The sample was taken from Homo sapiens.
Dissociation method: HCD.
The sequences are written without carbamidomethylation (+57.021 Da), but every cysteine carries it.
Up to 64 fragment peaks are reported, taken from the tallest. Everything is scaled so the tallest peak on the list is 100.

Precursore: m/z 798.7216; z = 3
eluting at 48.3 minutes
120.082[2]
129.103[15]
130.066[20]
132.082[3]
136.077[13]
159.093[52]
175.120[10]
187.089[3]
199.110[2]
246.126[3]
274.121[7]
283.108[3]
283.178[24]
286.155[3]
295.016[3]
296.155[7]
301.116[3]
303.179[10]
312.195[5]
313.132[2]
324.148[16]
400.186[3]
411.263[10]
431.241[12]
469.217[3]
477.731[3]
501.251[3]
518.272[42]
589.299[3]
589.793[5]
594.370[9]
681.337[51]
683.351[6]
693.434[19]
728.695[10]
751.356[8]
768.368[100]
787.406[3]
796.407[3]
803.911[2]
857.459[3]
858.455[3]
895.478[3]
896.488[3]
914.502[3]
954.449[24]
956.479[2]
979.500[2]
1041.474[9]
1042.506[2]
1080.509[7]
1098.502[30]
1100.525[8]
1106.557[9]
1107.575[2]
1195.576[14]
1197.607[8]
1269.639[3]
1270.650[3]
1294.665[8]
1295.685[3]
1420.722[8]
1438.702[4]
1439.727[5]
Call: (ac)-GPGKPTLVCSSAVGSWSYSQQR
Match confidence: 90%
Close rivals: none close
Modifications: acetylation on the N-terminus; Theoretical neutral mass: 2393.1434 Da; Mass error: -0.2 ppm; Bond coverage: 10 of 21; From protein: Protocadherin alpha-3 (PCDHA3, Q9Y5H8); Residues: 733-754; Protein's organism: Homo sapiens; Measured neutral mass: 2393.143 Da
Fragment ions: {"y1": 175.12, "y2": 303.18, "y3": 431.24, "y4": 518.27, "y5": 681.34, "y6": 768.37, "y7": 954.45, "y7^2+": 477.73, "y8": 1041.47, "y9": 1098.50, "b12": 1197.61, "y2-17": 286.16, "y4-17": 501.25, "y7-17^2+": 469.22, "internal PT": 199.11, "internal SW-28": 246.13, "internal SW": 274.12, "internal PGK": 283.18, "internal PTL": 312.20, "internal PTLV": 411.26, "imm. Y": 136.08, "imm. W": 159.09}